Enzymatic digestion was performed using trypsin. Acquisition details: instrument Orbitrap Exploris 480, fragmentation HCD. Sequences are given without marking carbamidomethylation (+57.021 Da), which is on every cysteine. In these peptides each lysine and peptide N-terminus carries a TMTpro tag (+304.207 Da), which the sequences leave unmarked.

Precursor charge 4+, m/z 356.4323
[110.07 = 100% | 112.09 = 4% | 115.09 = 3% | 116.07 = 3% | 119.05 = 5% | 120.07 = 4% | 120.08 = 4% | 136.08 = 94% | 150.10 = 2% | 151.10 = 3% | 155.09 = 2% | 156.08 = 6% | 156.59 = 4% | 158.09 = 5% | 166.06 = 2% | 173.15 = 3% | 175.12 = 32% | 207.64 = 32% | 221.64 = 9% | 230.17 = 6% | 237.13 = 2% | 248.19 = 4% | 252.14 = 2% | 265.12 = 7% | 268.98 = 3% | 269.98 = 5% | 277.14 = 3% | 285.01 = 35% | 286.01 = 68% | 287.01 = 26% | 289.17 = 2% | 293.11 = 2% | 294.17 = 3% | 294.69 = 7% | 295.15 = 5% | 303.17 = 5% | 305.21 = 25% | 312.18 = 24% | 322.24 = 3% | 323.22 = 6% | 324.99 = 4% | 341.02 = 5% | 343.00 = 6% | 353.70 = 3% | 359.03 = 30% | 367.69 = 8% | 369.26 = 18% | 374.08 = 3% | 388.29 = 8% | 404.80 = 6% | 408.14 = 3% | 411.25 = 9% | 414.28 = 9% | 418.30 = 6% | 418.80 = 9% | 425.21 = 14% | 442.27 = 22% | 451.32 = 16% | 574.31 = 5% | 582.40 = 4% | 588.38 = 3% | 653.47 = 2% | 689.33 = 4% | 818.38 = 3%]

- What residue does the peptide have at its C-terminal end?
  Arginine (R)

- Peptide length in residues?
  8 residues.

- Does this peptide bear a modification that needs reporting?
  Modifications to report: none.

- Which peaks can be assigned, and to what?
  y1 +R (175.12); y2 +H (312.18); y2^2+ (156.59); y3 +V (411.25); y4 +Y (574.31); y5 +D (689.33); y6 +E (818.38); b1 +H (442.27); b1^2+ (221.64); b2^2+ +Y (303.17); b3^2+ +E (367.69); b4^2+ +D (425.21); y1-17 (158.09); y2-17 (295.15); b2-18^2+ (294.17); a1 (414.28); internal-VH (237.13); internal-YE-28 (265.12); internal-YE (293.11); internal-YED (408.14); immonium H (110.07); immonium R-17 (112.09); immonium Y (136.08); cleaved tag (305.21)

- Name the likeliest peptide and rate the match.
  HYEDYVHR (prob. 0.99)

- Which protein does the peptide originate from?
  Probable ATP-dependent RNA helicase DDX46 (DDX46, Q7L014), residues 699 to 706.

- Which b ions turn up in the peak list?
  b1, b2, b3 and b4.

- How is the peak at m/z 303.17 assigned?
  The ion b2^2+ gives the peak at m/z 303.17; it corresponds to the first 2 residues (HY), charge 2+.